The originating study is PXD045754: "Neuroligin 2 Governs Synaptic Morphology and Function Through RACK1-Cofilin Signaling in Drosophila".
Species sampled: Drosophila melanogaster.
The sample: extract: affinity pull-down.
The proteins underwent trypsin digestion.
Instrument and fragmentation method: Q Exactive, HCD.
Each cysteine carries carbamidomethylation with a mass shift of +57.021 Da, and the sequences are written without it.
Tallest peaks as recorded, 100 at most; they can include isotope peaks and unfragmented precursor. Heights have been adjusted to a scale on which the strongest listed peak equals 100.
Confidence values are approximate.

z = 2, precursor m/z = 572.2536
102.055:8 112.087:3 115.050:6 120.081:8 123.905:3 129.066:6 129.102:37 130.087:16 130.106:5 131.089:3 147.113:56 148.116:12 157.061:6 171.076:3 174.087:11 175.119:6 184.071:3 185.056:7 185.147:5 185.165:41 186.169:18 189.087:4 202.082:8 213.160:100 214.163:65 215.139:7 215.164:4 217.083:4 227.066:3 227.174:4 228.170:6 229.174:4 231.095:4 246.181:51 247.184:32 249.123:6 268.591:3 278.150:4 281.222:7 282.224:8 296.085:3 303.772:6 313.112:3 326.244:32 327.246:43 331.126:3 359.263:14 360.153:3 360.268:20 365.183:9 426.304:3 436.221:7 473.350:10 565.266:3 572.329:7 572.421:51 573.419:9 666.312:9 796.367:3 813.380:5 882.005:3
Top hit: NSEFTEASMK [confident]
Mods: none; Elemental formula: C47H74N12O19S; Backbone bonds with an ion: 8 of 9; Protein: Probable cytochrome P450 12a4, mitochondrial (Cyp12a4, Q9VE00); Position in protein: 371-380; Species: Drosophila melanogaster; Order not fixed by the main ion series: N1-S2
Peak annotations:
y1	147.11
y1-H2O	129.10
y1-NH3	130.09
y1 iso1	148.12
a2	174.09
y3	365.18
y6	666.31
Imm-F	120.08
b2	202.08
Imm-E	102.06
y4	436.22
b2-NH3	185.06
y1-H2O iso1	130.11
y7	813.38
y2	278.15
b2-H2O	184.07
y1-NH3 iso1	131.09
b3-H2O	313.11
b3	331.13
y5	565.27